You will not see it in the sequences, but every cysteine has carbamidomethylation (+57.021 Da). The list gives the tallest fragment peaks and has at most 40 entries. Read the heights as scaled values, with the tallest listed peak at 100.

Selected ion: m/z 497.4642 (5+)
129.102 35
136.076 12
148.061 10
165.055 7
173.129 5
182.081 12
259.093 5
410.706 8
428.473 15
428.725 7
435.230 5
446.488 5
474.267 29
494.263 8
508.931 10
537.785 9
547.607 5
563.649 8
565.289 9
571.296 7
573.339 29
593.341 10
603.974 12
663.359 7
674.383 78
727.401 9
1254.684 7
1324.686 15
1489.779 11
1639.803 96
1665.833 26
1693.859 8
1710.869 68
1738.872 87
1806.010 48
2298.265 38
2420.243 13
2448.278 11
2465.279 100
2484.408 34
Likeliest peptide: EERRPSPKESKEADVATVRLGE
Reliability: fairly confident
Close rivals: nothing close
Modified residues: none
Calculated monoisotopic mass: 2482.2776 Da
Mass error: +2.8 ppm
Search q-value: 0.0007
Organism: Mus musculus
Observed mass: 2482.285 Da
Order taken from the database: P5-K11, E12-A13, R19-G21
Identified fragments: 148.061 y1+ | 259.093 b2+ | 474.267 y4+ | 508.931 b13+++ | 571.296 b4+ | 573.339 y5+ | 603.974 b16+++ | 674.383 y6+ | 1324.686 b11+ | 1639.803 b14+ | 1710.869 a15+ | 1738.872 b15+

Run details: The sample was obtained from Mus musculus. The experiment did not involve protease digestion of the sample. Acquisition instrument: Q Exactive.